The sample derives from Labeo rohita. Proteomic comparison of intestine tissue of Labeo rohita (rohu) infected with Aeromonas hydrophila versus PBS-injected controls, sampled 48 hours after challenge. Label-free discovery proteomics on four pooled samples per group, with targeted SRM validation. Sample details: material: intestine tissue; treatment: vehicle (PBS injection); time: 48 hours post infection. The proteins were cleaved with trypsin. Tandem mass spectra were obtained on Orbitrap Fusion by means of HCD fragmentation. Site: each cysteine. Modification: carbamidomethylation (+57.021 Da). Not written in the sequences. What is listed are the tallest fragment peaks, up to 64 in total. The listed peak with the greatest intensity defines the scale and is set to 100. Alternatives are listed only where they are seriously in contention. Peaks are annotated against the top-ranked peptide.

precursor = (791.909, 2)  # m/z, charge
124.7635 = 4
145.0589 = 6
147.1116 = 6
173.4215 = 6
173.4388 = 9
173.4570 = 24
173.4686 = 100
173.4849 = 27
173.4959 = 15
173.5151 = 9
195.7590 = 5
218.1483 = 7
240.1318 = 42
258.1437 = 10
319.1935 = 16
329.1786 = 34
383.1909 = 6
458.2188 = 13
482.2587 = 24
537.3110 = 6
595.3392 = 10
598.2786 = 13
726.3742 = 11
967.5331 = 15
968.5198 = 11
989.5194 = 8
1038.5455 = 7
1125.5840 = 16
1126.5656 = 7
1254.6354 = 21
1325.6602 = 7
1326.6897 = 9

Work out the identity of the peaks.
b2-H2O = 240.1318, b3 = 329.1786, y4 = 482.2587, y11 = 1254.6354, y3 = 319.1935, y10 = 1125.5840, y8 = 967.5331, b4 = 458.2188, b6-H2O = 598.2786, y6 = 726.3742, b2 = 258.1437, y5 = 595.3392, y2 = 218.1483, y12 = 1325.6602, y9 = 1038.5455, y1 = 147.1116, b1 = 145.0589

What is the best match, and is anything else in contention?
{"(carb)-TLAESALQMLYTAK": 0.90}

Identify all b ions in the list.
b1, b2, b3 and b4.